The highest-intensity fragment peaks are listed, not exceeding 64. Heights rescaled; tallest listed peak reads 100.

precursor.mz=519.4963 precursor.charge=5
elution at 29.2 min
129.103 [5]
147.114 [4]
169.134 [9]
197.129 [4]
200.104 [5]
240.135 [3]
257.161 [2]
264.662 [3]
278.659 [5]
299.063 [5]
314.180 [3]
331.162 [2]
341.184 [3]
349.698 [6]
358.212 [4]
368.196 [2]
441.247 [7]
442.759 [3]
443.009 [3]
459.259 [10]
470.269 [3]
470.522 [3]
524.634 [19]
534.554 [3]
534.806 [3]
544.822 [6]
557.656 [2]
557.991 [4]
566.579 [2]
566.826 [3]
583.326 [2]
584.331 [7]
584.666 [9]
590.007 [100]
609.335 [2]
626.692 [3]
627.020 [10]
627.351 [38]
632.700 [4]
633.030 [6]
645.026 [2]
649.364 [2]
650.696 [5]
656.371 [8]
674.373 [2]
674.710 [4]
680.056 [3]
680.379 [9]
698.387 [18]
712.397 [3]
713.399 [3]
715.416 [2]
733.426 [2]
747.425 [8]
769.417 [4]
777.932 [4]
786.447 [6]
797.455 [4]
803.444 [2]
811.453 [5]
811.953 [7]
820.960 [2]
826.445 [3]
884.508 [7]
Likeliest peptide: KTQTPAAQPVPRPVSQARPPPNQK
Conf.: 90%
Lower-ranked matches: none found
Elemental formula: C113H189N37O33; Explained intensity: 72%; Order not fixed by the main ion series: K1-Q3, P11-R18, P20-Q23
What each peak is: y1-H2O+ 129.103, y1+ 147.114, int. PV-CO 169.134, int. PV 197.129, int. AQ 200.104, int. PAA 240.135, y2-H2O+ 257.161, b5++ 278.659, b6++ 314.180, int. TQT 331.162, b3-NH3+ 341.184, b7++ 349.698, b3+ 358.212, int. PAAQ 368.196, b4-H2O+ 441.247, b4+ 459.259, y14+++ 524.634, y15+++ 557.656, y15+++ isotope 557.991, y5+ 583.326, y16+++ 590.007, b6-H2O+ 609.335, b6+ 627.351, y17+++ 632.700, y17+++ isotope 633.030, y18+++ 656.371, y19+++ 680.056, y6+ 680.379, b7+ 698.387, y20+++ 712.397, y14-NH3++ 777.932, y14++ 786.447, b8+ 826.445, y16++ 884.508

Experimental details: The biological source of the sample is Homo sapiens. The peptides result from digestion with trypsin. Dissociation method: HCD.